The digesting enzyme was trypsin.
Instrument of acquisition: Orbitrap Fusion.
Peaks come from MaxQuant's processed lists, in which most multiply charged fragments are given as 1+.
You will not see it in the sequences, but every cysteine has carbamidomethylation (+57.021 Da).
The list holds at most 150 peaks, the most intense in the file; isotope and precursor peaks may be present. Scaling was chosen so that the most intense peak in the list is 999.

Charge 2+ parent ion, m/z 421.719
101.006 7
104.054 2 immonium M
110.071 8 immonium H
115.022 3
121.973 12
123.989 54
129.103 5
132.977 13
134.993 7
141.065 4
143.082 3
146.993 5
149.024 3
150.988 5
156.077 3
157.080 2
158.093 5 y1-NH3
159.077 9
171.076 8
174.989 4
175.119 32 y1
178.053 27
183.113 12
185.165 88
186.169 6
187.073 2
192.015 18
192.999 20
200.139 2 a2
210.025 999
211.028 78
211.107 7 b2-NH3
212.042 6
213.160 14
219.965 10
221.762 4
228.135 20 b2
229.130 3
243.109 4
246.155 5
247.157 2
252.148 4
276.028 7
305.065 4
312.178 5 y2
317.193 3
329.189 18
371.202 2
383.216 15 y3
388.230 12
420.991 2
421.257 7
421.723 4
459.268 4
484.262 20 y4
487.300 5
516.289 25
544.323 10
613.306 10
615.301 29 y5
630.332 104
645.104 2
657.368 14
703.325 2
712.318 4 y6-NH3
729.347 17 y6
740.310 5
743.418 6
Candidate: LNMTAHR 0.90
Modified residues: none; Calculated mass: 841.4229 Da; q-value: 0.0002